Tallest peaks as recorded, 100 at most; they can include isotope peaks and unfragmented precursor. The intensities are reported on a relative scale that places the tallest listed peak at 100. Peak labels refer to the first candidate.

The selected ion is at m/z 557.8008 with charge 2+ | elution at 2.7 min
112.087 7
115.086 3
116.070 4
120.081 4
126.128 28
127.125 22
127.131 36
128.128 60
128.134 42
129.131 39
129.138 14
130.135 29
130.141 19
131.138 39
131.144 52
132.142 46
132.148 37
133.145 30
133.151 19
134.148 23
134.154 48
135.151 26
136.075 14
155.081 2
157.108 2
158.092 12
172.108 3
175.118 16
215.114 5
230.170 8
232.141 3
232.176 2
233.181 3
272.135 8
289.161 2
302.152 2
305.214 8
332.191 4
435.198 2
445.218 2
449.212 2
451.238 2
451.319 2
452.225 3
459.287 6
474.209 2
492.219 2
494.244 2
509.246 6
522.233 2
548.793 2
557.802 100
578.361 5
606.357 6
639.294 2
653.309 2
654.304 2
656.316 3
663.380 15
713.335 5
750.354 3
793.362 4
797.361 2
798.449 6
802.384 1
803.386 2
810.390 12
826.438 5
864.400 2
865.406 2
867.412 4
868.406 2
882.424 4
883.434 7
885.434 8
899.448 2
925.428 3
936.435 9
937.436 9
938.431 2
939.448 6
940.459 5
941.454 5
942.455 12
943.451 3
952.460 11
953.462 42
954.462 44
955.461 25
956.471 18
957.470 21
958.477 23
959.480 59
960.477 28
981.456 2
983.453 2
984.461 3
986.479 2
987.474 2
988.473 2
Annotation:
- y1 +R, 175.12
- y2 +G, 232.14
- y3 +G, 289.16
- y4 +Y, 452.23
- y5 +G, 509.25
- y6 +F, 656.32
- y7 +G, 713.34
- b2 +[TMTpro]-PG, 459.29
- b3 +F, 606.36
- b4 +G, 663.38
- b5 +Y, 826.44
- y1-H2O, 157.11
- y1-NH3, 158.09
- y2-NH3, 215.11
- y3-NH3, 272.14
- y4-NH3, 435.20
- y5-NH3, 492.22
- y6-NH3, 639.29
- a3, 578.36
- a5, 798.45
- p-H2O^2+, 548.79
- p^2+, 557.80
- Imm-R-NH3, 112.09
- Imm-F, 120.08
- Imm-Y, 136.08
- whole tag, 305.21
- reporter, 126.13
- reporter, 127.13
- reporter, 127.13
- reporter, 128.13
- reporter, 128.13
- reporter, 129.13
- reporter, 129.14
- reporter, 130.14
- reporter, 130.14
- reporter, 131.14
- reporter, 131.14
- reporter, 132.14
- reporter, 132.15
- reporter, 133.15
- reporter, 133.15
- reporter, 134.15
- reporter, 134.15
- reporter, 135.15
Best candidate: [TMTpro]-PGFGYGGR 0.99
Mods: a TMTpro tag on the N-terminus
Error: -1.9 ppm
Share of listed intensity explained: 66%
Backbone bonds with an ion: 7 of 7
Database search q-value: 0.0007
Species: Homo sapiens
Measured neutral mass: 1113.587 Da

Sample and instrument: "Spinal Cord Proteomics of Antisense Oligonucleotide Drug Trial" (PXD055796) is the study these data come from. This sample is of Homo sapiens origin. Recorded for this sample: run type: fraction series; material: spinal cord tissue; extract: high-pH reversed-phase peptide fraction; fraction: 87. The proteins underwent trypsin digestion. Which instrument and fragmentation? Orbitrap Astral and HCD.